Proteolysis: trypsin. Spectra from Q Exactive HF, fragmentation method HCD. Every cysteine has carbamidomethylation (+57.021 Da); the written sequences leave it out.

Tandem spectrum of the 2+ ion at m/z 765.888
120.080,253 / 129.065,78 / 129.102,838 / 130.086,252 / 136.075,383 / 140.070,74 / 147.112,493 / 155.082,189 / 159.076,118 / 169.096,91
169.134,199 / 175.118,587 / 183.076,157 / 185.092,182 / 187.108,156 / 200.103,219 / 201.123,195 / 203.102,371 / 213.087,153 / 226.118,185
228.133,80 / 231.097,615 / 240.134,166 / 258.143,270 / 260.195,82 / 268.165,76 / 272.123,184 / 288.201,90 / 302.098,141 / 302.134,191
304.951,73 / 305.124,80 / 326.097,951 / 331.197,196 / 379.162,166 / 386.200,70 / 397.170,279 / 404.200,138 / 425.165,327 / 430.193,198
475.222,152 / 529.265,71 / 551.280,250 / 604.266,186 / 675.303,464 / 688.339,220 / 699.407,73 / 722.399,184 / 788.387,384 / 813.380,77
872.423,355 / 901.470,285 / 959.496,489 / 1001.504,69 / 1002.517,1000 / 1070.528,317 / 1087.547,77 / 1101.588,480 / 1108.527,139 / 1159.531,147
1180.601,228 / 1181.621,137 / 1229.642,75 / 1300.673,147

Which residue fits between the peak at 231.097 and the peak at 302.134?
The gap comes to 71.037. The residue that fits is alanine (A), residue mass 71.037.

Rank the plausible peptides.
1. TEAQVTLLAEQGDR - very strong

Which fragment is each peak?
175.118	y1
475.222	y4
604.266	y5
675.303	y6
788.387	y7
901.470	y8
1002.517	y9
1101.588	y10
1229.642	y11
1300.673	y12
231.097	b2
302.134	b3
430.193	b4
529.265	b5
213.087	b2-H2O
203.102	a2

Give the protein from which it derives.
Kinesin-like protein KIFC1 (Kifc1, Q9QWT9), residues 277 to 290; it is shared, with other genes numbering 1.

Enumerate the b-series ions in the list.
b2, b3, b4 and b5.

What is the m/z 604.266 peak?
The peak at m/z 604.266 is y5: the last 5 residues (EQGDR), charge 1+.

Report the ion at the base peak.
The peak at m/z 1002.517 is assigned to y9, which represents the last 9 residues (TLLAEQGDR), charge 1+.